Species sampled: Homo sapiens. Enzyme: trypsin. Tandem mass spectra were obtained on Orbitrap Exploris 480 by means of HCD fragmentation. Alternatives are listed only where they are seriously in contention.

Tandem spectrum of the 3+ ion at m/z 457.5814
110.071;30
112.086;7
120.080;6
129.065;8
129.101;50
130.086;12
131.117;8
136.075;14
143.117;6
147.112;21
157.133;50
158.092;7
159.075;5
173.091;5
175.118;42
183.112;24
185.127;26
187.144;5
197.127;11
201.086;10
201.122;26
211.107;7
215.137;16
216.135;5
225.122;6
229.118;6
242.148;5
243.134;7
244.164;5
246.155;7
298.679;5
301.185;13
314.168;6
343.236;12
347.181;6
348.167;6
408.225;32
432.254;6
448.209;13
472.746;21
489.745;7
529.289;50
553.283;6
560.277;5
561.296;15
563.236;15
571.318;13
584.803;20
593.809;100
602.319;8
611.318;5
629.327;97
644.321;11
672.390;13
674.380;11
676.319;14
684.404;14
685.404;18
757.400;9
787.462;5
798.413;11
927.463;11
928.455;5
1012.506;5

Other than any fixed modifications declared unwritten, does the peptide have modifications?
Nope.

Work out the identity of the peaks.
112.086 imm. R-NH3, 157.133 a2, 158.092 y1-NH3, 173.091 internal AE-CO, 175.118 y1, 185.127 b2, 201.086 internal AE, 215.137 internal EL-CO, 225.122 internal EL-H2O, 243.134 internal EL, 246.155 y2, 314.168 b3, 408.225 y7++, 472.746 y8++, 529.289 y9++, 584.803 y10-H2O++, 593.809 y10++, 602.319 y5, 629.327 y11++, 798.413 y7-NH3, 927.463 y8-NH3

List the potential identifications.
LAELEGREQVAR
Confidence in the match: confident
Alternatives: nothing close